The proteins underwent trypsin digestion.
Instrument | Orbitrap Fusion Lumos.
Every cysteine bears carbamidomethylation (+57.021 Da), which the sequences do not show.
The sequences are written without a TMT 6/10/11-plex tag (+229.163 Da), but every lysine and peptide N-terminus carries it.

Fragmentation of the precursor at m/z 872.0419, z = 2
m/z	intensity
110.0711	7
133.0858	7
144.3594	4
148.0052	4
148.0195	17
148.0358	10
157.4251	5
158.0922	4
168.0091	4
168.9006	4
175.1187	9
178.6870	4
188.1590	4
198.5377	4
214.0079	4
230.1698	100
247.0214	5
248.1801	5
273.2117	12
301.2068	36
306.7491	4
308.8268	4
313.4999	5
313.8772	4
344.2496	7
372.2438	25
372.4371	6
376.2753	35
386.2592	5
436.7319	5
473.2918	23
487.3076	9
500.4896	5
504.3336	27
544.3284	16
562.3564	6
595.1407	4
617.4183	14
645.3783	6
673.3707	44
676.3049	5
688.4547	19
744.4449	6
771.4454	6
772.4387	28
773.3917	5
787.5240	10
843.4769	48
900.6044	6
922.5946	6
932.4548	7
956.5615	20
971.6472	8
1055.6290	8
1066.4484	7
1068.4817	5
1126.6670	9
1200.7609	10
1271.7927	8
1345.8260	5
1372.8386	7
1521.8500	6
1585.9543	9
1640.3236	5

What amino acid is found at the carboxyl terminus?
Lysine (K)

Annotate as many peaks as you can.
tag ion 230.1698
a1 273.2117
b1 301.2068
a2 344.2496
b2 372.2438
y1 376.2753
b3 473.2918
y2-17 487.3076
y2 504.3336
b4 544.3284
y3 617.4183
a5 645.3783
b5 673.3707
y4 688.4547
a6 744.4449
b6 772.4387
y5 787.5240
b7 843.4769
y6 900.6044
b8 956.5615
y7 971.6472
b9 1055.6290
b10 1126.6670

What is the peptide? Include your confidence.
AATAEVAIVAIQK (99%)

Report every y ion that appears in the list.
y1, y2, y3, y4, y5, y6 and y7.